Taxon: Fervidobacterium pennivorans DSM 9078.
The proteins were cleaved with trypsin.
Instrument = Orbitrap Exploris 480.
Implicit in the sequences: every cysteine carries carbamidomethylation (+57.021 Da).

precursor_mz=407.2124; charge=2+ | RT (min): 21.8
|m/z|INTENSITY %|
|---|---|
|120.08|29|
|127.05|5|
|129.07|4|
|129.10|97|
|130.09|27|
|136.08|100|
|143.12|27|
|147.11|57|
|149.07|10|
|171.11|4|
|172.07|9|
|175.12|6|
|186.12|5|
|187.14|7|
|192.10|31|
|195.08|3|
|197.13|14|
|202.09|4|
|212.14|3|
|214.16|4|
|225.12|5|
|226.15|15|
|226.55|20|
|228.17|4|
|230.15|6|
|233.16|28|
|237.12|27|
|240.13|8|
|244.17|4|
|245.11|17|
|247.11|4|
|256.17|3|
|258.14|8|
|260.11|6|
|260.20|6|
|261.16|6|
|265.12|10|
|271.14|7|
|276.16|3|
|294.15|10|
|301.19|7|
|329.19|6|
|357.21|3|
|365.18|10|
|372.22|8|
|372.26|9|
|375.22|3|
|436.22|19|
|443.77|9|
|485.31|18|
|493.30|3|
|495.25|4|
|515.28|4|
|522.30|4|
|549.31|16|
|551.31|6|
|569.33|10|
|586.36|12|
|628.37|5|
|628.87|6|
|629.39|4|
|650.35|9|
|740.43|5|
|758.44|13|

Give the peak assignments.
y1 = 147.11, y2 = 294.15, y3 = 365.18, y4 = 436.22, y5 = 549.31, y6 = 650.35, b2 = 265.12, y1-H2O = 129.10, y1-NH3 = 130.09, y2-CH4SO = 230.15, y3-CH4SO = 301.19, y5-CH4SO = 485.31, y6-CH4SO = 586.36, b2-H2O = 247.11, a2 = 237.12, internal-IAA = 256.17, internal-TIAA = 357.21, imm. Y = 136.08

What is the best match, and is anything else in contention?
YTIAAM(ox)K - very strong